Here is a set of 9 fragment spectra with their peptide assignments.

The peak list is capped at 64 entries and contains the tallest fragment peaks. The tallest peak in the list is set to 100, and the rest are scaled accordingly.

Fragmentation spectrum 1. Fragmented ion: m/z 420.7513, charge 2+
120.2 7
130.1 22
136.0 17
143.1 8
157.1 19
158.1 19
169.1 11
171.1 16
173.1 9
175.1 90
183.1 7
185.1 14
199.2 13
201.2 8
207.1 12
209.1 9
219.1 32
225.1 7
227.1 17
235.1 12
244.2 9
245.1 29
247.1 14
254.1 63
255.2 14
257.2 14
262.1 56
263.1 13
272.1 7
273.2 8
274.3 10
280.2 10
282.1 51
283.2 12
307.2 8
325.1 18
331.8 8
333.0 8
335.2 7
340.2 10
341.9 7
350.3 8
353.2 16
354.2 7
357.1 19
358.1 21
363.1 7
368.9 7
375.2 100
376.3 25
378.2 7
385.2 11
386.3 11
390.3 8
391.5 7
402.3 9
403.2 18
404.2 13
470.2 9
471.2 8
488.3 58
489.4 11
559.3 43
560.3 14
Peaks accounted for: 175.1 y(1) | 262.1 y(2) | 375.2 y(3) | 488.3 y(4) | 559.3 y(5) | 169.1 b(2) | 282.1 b(3) | 353.2 b(4) | 157.1 y(1)-H2O | 158.1 y(1)-NH3 | 335.2 b(4)-H2O | 254.1 a(3) | 245.1 y(2)-NH3 or y(4)++ | 376.3 y(3) M+1 | 489.4 y(4) M+1 | 560.3 y(5) M+1
Leading candidate: [Gln->pyro-Glu]-QGIALLSR [0.99]
Bonds covered: 6 of 7; Protein: Sorting nexin-30 (Snx30, Q8CE50); Residues: 214-221; Measured neutral mass: 839.488 Da

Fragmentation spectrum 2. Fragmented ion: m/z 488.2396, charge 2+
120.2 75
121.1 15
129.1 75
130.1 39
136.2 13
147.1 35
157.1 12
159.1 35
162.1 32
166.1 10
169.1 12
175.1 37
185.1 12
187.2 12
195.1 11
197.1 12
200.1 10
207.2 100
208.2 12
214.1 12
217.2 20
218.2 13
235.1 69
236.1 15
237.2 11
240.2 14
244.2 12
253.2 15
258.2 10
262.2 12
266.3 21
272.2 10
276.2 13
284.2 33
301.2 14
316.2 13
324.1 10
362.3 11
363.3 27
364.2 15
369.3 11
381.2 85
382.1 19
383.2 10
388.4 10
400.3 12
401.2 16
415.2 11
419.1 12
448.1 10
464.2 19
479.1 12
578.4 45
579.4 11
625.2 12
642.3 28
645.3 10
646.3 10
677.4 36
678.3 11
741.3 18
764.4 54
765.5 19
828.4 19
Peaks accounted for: 147.1 y(1) | 284.2 y(2) | 381.2 y(3) | 642.3 y(5) | 741.3 y(6) | 828.4 y(7) | 235.1 b(2) | 129.1 y(1)-H2O | 625.2 y(5)-NH3 | 316.2 b(3)-H2O | 207.2 a(2) | 382.1 y(3) M+1
Leading candidate: FSVNM[Oxidation]PHK [0.99]
Bonds covered: 6 of 7; Protein: Protein kinase C epsilon type (Prkce, P16054); Residues: 237-244; Measured neutral mass: 974.465 Da

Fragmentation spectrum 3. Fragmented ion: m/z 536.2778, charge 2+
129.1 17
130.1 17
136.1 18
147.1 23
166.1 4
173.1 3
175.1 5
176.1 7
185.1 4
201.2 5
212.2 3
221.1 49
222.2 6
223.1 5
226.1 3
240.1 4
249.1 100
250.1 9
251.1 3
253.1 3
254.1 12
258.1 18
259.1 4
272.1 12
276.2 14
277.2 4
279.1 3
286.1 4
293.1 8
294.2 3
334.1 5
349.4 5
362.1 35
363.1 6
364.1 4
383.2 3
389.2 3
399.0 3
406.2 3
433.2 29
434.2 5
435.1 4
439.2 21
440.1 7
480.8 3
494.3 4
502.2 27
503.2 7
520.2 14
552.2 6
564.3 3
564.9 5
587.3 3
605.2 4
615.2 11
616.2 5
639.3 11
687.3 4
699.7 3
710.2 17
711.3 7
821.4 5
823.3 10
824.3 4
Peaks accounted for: 147.1 y(1) | 276.2 y(2) | 439.2 y(3) | 552.2 y(4) | 639.3 y(5) | 710.2 y(6) | 823.3 y(7) | 249.1 b(2) | 362.1 b(3) | 433.2 b(4) | 520.2 b(5) | 129.1 y(1)-H2O | 258.1 y(2)-H2O | 502.2 b(5)-H2O | 615.2 b(6)-H2O | 221.1 a(2) | 334.1 a(3) | 136.1 immonium Y | 363.1 b(3) M+1 | 434.2 b(4) M+1 | 440.1 y(3) M+1 | 711.3 y(6) M+1 | 824.3 y(7) M+1
Leading candidate: [Ammonia-loss]-QHLASIYEK [0.99]
Bonds covered: 7 of 8; Protein: COP9 signalosome complex subunit 4 (Cops4, O88544); Residues: 108-116; Measured neutral mass: 1070.541 Da

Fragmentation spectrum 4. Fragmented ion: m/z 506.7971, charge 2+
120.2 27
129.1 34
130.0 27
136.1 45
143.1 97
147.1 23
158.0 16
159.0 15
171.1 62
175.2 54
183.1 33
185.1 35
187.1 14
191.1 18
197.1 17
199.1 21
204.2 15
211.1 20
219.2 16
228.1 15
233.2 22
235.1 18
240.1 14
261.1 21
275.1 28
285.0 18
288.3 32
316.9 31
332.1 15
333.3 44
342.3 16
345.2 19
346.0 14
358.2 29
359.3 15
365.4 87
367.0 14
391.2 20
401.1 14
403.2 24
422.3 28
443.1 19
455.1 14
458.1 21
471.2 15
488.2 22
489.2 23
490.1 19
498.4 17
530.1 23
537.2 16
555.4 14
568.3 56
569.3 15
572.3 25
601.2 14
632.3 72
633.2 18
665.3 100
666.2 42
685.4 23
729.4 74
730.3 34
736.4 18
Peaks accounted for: 147.1 y(1) | 275.1 y(2) | 422.3 y(3) | 632.3 y(5) | 316.9 y(5)++ | 729.4 y(6) | 365.4 y(6)++ | 171.1 b(2) | 129.1 y(1)-H2O | 143.1 a(2) | 633.2 y(5) M+1 | 730.3 y(6) M+1
Leading candidate: GILPPLM[Oxidation]QK [0.99]
Bonds covered: 6 of 8; Protein: Mitochondrial nicotinamide adenine dinucleotide transporter SLC25A51 (Slc25a51, Q5HZI9); Residues: 83-91; Measured neutral mass: 1011.580 Da

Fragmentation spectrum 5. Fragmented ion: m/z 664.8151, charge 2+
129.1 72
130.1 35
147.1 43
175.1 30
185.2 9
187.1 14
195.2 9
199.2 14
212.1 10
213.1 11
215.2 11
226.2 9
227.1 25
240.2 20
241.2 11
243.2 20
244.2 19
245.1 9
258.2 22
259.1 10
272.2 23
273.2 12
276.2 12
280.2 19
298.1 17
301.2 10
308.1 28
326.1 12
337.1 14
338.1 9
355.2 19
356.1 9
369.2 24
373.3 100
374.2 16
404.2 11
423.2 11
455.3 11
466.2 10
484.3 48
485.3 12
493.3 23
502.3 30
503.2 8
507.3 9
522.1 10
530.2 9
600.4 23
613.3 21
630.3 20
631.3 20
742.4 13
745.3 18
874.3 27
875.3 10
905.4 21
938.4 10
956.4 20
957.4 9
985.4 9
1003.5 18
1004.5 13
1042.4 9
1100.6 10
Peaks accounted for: 147.1 y(1) | 276.2 y(2) | 373.3 y(3) | 502.3 y(4) | 630.3 y(5) | 745.3 y(6) | 874.3 y(7) | 1003.5 y(8) | 213.1 b(2) | 326.1 b(3) | 455.3 b(4) | 956.4 b(8) | 129.1 y(1)-H2O | 258.2 y(2)-H2O | 355.2 y(3)-H2O | 484.3 y(4)-H2O | 613.3 y(5)-NH3 | 985.4 y(8)-H2O | 195.2 b(2)-H2O | 308.1 b(3)-H2O | 938.4 b(8)-H2O | 185.2 a(2) | 298.1 a(3) | 374.2 y(3) M+1 | 485.3 y(4)-H2O M+1 | 503.2 y(4) M+1 | 875.3 y(7) M+1 | 957.4 b(8) M+1 | 1004.5 y(8) M+1
Leading candidate: [Ammonia-loss]-QTIEEDKEPEK [0.99]
Bonds covered: 9 of 10; Protein: Protein PALS1 (Pals1, Q9JLB2); Residues: 421-431; Measured neutral mass: 1327.616 Da

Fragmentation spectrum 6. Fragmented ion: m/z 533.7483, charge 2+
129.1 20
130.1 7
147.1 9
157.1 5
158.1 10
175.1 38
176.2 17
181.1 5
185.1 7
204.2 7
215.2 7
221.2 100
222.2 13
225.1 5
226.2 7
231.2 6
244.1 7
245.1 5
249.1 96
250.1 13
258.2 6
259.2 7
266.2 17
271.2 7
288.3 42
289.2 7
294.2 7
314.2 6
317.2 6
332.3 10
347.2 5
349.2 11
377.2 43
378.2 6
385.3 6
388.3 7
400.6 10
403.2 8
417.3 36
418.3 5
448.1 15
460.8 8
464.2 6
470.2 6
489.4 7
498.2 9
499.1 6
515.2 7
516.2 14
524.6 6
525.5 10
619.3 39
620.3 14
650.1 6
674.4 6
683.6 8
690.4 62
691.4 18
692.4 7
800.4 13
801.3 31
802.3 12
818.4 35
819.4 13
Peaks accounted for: 175.1 y(1) | 288.3 y(2) | 417.3 y(3) | 619.3 y(5) | 690.4 y(6) | 818.4 y(7) | 249.1 b(2) | 377.2 b(3) | 448.1 b(4) | 157.1 y(1)-H2O | 158.1 y(1)-NH3 | 271.2 y(2)-NH3 | 515.2 y(4)-NH3 | 800.4 y(7)-H2O | 231.2 b(2)-H2O | 221.2 a(2) | 349.2 a(3) | 378.2 b(3) M+1 | 418.3 y(3) M+1 | 620.3 y(5) M+1 | 691.4 y(6) M+1 | 819.4 y(7) M+1
Leading candidate: [Ammonia-loss]-QHQASDEIR [0.99]
Bonds covered: 6 of 8; Protein: Spectrin beta chain, erythrocytic (Sptb, P15508); Residues: 1964-1972; Measured neutral mass: 1065.482 Da

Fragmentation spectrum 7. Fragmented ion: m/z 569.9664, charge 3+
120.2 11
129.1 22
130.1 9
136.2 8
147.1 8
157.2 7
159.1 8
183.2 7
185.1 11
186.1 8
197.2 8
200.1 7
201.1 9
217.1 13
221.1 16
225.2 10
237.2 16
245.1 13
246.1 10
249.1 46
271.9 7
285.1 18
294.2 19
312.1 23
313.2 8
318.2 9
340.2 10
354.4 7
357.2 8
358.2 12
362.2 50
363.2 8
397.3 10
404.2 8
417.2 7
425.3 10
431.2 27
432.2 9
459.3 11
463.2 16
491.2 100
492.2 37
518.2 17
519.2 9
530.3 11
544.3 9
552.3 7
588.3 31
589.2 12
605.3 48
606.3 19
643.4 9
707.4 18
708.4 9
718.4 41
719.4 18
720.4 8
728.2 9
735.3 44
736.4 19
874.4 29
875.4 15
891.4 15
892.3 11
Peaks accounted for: 147.1 y(1) | 294.2 y(2) | 431.2 y(3) | 518.2 y(4) | 605.3 y(5) | 718.4 y(6) | 874.4 y(8) | 249.1 b(2) | 362.2 b(3) | 491.2 b(4) | 588.3 b(5) | 735.3 b(6) | 891.4 b(8) | 129.1 y(1)-H2O | 221.1 a(2) | 463.2 a(4) | 707.4 a(6) | 363.2 b(3) M+1 | 432.2 y(3) M+1 | 492.2 b(4) M+1 | 589.2 b(5) M+1 | 606.3 y(5) M+1 | 719.4 y(6) M+1 | 736.4 b(6) M+1 | 875.4 y(8) M+1 | 892.3 b(8) M+1
Leading candidate: [Ammonia-loss]-QHLEPFVGVLSSHFK [0.99]
Bonds covered: 13 of 14; Protein: Ubiquitin carboxyl-terminal hydrolase 47 (Usp47, Q8BY87); Residues: 1068-1082; Measured neutral mass: 1706.877 Da

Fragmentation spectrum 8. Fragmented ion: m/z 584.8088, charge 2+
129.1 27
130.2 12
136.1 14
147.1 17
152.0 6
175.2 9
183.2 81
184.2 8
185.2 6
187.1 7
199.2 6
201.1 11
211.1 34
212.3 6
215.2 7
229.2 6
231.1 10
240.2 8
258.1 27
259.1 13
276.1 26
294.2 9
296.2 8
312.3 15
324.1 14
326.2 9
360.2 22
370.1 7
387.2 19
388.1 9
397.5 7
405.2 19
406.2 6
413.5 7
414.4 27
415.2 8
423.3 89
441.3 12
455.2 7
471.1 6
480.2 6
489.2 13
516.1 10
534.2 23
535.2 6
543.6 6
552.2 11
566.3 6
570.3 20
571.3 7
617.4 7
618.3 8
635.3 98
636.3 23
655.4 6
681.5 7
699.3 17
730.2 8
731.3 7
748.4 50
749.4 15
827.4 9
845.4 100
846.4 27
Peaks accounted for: 147.1 y(1) | 276.1 y(2) | 405.2 y(3) | 534.2 y(4) | 635.3 y(5) | 748.4 y(6) | 845.4 y(7) | 423.3 y(7)++ | 211.1 b(2) | 324.1 b(3) | 129.1 y(1)-H2O | 258.1 y(2)-H2O | 387.2 y(3)-H2O | 827.4 y(7)-H2O | 617.4 b(6)-H2O | 183.2 a(2) | 296.2 a(3) | 406.2 y(3) M+1 | 535.2 y(4) M+1 | 636.3 y(5) M+1 | 749.4 y(6) M+1 | 846.4 y(7) M+1
Leading candidate: [Gln->pyro-Glu]-QVIPLTEEEK [0.99]
Bonds covered: 8 of 9; Protein: Acyl-coenzyme A thioesterase 11 (Acot11, Q8VHQ9); Residues: 164-173; Measured neutral mass: 1167.603 Da

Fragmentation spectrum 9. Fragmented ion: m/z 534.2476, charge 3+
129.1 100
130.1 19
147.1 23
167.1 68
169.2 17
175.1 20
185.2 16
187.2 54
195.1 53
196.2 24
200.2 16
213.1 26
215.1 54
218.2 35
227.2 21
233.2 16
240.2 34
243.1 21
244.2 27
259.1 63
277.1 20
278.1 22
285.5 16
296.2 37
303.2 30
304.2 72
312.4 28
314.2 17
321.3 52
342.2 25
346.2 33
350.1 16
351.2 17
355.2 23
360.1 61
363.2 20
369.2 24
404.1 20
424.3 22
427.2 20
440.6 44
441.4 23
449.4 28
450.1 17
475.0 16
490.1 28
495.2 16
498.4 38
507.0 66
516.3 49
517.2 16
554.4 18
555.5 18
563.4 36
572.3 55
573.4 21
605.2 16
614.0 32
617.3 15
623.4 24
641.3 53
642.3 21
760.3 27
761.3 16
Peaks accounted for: 147.1 y(1) | 218.2 y(2) | 346.2 y(3) | 572.3 y(5) | 498.4 y(8)++ | 277.1 b(2) | 129.1 y(1)-H2O | 321.3 y(6)-H3PO4++ | 449.4 y(8)-H3PO4++ | 614.0 y(11)-H3PO4++ | 350.1 a(3) | 563.4 y(10)-H3PO4++ or b(9)++ | 573.4 y(5) M+1
Leading candidate: EM[Oxidation]TLDQKS[Phospho]PEKAK [0.99]
Bonds covered: 6 of 12; Protein: Microtubule-associated protein 1A (Map1a, Q9QYR6); Residues: 1573-1585; Measured neutral mass: 1599.721 Da

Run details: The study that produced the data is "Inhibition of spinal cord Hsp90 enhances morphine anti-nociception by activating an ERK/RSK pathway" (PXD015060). This sample is of Mus musculus origin. MS instrument: Orbitrap Fusion Lumos. Fragment masses are of low resolution, good to about 0.5 m/z.